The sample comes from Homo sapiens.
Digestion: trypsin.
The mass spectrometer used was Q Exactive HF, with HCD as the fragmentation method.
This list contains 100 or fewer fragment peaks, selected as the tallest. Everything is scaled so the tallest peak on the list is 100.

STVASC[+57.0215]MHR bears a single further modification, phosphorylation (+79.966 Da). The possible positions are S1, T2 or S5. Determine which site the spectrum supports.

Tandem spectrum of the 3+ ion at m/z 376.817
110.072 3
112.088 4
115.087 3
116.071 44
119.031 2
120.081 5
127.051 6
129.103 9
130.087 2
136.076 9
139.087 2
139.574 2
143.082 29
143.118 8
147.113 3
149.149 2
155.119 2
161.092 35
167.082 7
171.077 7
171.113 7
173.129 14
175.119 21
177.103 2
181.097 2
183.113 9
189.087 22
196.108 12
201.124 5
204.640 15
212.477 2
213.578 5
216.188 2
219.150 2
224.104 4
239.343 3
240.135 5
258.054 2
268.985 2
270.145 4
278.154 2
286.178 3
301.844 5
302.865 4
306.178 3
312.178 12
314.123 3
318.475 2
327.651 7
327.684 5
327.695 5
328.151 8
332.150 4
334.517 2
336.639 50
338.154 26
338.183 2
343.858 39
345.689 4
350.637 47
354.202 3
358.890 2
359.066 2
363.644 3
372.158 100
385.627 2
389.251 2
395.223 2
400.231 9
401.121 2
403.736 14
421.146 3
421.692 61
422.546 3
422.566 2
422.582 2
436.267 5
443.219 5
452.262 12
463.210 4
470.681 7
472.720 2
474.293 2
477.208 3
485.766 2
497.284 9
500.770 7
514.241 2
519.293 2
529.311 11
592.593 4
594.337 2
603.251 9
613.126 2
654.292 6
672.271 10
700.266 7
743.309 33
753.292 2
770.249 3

The site is S5, and the peptide is written STVAS[+79.9663]C[+57.0215]MHR. b2 at 189.087, y7++ at 470.681 and y5 at 770.249: consistent with S5, not with T2. It is S5, and not S1, that fits b2 at 189.087, y7++ at 470.681 and y5 at 770.249.

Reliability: 0.99
Peak labels: {"immonium H": 110.072, "immonium R-NH3": 112.088, "int. VA-CO": 143.118, "a2": 161.092, "b2-H2O": 171.077, "int. VA": 171.113, "int. TV-CO": 173.129, "y1": 175.119, "int. TV-H2O": 183.113, "b2": 189.087, "int. TV": 201.124, "b3-H2O": 270.145, "y2": 312.178, "y7+++": 314.123, "y5-H3PO4++": 336.639, "y6-H3PO4++": 372.158, "y5++": 385.627, "y6++": 421.146, "y7-H3PO4++": 421.692, "y3": 443.219, "y7++": 470.681, "y4": 603.251, "y5-H3PO4": 672.271, "y6-H3PO4": 743.309, "y5": 770.249}